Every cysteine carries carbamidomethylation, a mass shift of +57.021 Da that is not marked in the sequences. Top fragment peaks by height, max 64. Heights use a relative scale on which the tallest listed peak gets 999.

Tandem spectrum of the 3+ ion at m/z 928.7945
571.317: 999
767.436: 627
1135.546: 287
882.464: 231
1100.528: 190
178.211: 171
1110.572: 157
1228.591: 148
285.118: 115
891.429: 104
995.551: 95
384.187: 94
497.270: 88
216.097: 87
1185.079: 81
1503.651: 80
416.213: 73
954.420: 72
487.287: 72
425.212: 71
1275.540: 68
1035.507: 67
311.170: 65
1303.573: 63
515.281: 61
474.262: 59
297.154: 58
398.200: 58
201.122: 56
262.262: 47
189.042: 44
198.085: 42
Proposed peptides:
1. ISQSVAEEEMERTALDIDPVPGAAQK (90%)
Modifications: none; Molecular formula: C117H194N32O44S; Theoretical neutral mass: 2783.3647 Da; Precursor mass error: -1.1 ppm; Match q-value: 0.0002; From protein: Putative aliphatic sulfonates-binding protein (MSMEI_0535, I7G200); Residues: 258-283; Species: Mycolicibacterium smegmatis
Assigned peaks:
571.317  y6
767.436  y8
1135.546  y21^2+
882.464  y9
1110.572  y11
1228.591  y23^2+
995.551  y10
497.270  b5-18
216.097  internal SQ
1185.079  y22^2+
416.213  b4
487.287  a5
425.212  internal PGAAQ
1035.507  y19^2+
311.170  b3-18
515.281  b5
474.262  y5
297.154  internal PGAA
398.200  b4-18
201.122  b2
198.085  internal SQ-18

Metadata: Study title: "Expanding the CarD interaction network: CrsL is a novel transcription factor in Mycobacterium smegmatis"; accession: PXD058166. The sample originates from Mycolicibacterium smegmatis. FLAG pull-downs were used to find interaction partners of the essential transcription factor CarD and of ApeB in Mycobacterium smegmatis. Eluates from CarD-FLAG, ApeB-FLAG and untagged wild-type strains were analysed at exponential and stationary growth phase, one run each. Experimental condition: material: cells; genotype: CarD-FLAG; treatment: anhydrotetracycline induction; dose: 1 ng/mL anhydrotetracycline; time: stationary phase (24 h); medium: Middlebrook 7H9 with 0.2% glycerol and 0.05% Tween 80; extract: anti-FLAG immunoprecipitation eluate. Enzyme: trypsin. Spectra were recorded on Orbitrap Fusion Lumos using HCD fragmentation.